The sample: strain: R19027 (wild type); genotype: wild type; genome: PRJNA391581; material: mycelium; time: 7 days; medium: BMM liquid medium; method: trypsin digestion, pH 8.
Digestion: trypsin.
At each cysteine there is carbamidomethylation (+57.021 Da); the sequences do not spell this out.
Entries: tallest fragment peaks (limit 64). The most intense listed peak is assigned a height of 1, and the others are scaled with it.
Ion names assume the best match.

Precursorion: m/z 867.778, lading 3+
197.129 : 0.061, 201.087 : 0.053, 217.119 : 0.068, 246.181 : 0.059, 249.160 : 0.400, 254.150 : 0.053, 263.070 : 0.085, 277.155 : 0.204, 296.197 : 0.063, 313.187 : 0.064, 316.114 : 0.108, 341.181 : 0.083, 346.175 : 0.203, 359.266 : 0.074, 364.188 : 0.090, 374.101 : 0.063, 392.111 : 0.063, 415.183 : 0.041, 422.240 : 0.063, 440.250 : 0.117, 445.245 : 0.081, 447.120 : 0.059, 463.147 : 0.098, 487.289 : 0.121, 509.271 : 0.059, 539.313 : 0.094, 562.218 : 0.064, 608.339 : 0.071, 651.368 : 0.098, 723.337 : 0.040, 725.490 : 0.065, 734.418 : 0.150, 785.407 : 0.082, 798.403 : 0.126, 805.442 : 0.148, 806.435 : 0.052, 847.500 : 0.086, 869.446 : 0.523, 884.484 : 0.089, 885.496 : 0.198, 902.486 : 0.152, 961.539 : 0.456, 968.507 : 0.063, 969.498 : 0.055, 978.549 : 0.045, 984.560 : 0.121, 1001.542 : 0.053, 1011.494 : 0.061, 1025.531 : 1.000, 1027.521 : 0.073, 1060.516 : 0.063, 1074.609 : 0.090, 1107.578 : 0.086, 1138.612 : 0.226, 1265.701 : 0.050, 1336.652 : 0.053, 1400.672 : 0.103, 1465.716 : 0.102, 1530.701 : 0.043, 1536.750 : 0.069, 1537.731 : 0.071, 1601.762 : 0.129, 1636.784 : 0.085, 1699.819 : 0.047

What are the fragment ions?
y2 +VK 246.181
y3 +L 359.266
y5 +YE 651.368
y6 +M[+15.9949] 798.403
y7 +A 869.446
y8 +V 968.507
y9 +G 1025.531
y10 +I 1138.612
y12 +DM[+15.9949] 1400.672
y15 +VAE 1699.819
b2 +IY 277.155
b3 +S 364.188
b9 902.486
y7-CH4SO 805.442
y10-CH4SO 1074.609
y13-CH4SO 1465.716
y14-CH4SO 1536.750
b3-H2O 346.175
b4-H2O 445.245
b9-H2O 884.484
a2 249.160
int(PV) 197.129
int(AE) 201.087
int(GPV) 254.150
int(DM[+15.9949]) 263.070
int(PVV) 296.197
int(AED) 316.114
int(VSGP) 341.181
int(EDM[+15.9949]-H2O) 374.101
int(EDM[+15.9949]) 392.111
int(VAED) 415.183
int(AEDM[+15.9949]) 463.147

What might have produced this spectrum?
IYSVSGPVVVAEDM[+15.9949]IGVAM[+15.9949]YELVK [very high, 99%]

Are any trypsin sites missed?
Missed cleavages: none.

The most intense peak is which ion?
It is y9 at m/z 1025.531: the last 9 residues (GVAMYELVK), charge 1+.

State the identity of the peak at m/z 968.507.
The ion observed at m/z 968.507 is y8. It represents the last 8 residues (VAMYELVK), charge 1+.

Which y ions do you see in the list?
y2, y3, y5, y6, y7, y8, y9, y10, y12 and y15.